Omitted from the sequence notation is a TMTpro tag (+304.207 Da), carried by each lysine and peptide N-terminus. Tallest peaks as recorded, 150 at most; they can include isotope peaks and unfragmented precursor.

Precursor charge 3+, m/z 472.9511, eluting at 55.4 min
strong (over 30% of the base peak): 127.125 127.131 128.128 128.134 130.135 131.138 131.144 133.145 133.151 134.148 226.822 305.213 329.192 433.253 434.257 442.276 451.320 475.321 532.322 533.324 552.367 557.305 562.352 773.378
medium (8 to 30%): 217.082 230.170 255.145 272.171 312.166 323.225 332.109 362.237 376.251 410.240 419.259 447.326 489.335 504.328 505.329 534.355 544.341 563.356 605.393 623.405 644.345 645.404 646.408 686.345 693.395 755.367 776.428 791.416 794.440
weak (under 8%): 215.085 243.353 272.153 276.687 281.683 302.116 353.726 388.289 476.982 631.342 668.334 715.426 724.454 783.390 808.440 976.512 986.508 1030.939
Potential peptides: {"GLSMTATK": 0.99}
Modified residues: only the fixed ones
Elemental formula: C49[13C]14H111N11[15N]4O18S
Error: +0.8 ppm
Share of listed intensity explained: 48%
Backbone bonds with an ion: 7 of 7
Source protein: Xanthine dehydrogenase, C-terminal subunit (xdhB, Q6MJY2)
Taxon: Bdellovibrio bacteriovorus
Observed mass: 1415.831 Da
Order not fixed by the main ion series: none
Ions assigned:
127.125 → reporter
127.131 → reporter
128.128 → reporter
128.134 → reporter
130.135 → reporter
131.138 → reporter
131.144 → reporter
133.145 → reporter
133.151 → reporter
134.148 → reporter
276.687 → y2++
305.213 → whole tag
353.726 → y4-H2O++
362.237 → b1
447.326 → a2
451.320 → y1
475.321 → b2
534.355 → a3
544.341 → b3-H2O
552.367 → y2
562.352 → b3
563.356 → b3 isotope
605.393 → y3-H2O
623.405 → y3
693.395 → b4
724.454 → y4
776.428 → b5-H2O
794.440 → b5
Looks chimeric with: EVISEDIGPR, charge 3, m/z 473.60; its peaks: y2 272.171, y3 329.192, y4 442.276, b2 533.324, y5 557.305, b3 646.408, y6 686.345, y7 773.378

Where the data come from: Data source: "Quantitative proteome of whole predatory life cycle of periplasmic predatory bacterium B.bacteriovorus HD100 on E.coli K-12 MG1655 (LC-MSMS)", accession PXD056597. This sample is of Bdellovibrio bacteriovorus HD100 origin. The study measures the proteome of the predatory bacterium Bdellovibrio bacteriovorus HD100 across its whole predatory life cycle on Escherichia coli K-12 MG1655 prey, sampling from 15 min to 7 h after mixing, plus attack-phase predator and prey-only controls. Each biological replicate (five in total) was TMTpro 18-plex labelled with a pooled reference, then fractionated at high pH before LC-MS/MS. Experimental condition: strain: HD100 and K-12 MG1655; material: cell pellet; genotype: wild type; medium: Ca/HEPES buffer. The sample was digested using trypsin. The experiment used Orbitrap Fusion Lumos as its mass spectrometer.